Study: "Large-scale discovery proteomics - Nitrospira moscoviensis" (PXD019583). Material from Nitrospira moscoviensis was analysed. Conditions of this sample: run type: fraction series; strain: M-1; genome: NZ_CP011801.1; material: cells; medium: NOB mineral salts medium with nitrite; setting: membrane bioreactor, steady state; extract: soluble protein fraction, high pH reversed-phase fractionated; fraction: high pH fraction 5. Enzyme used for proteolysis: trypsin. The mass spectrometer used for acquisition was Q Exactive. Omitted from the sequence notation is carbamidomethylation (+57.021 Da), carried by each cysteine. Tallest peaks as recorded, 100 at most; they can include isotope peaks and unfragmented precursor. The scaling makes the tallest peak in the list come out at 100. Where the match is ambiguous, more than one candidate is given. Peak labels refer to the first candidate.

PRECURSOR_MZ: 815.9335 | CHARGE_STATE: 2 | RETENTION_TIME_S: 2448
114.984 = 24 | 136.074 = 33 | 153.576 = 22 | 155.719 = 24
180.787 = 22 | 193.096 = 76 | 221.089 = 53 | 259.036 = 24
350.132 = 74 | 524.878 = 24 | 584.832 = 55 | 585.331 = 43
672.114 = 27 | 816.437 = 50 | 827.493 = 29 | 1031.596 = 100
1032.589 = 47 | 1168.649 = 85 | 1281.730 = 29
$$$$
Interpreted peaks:
- y7, 827.49
- y9 +GF, 1031.60
- y10 +H, 1168.65
- y10^2, 584.83
- y11 +I, 1281.73
- b2 +GY, 221.09
- b3 +E, 350.13
- a2, 193.10
- imm. Y, 136.07
- y10^2 isotope, 585.33
Best candidate: GYEIHGFVRPISQK
Estimated confidence: probable, 90%
Modified residues: none; Formula: C75H115N21O20; Theoretical neutral mass: 1629.8627 Da; Mass error: -6.3 ppm; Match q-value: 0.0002; Observed mass: 1629.852 Da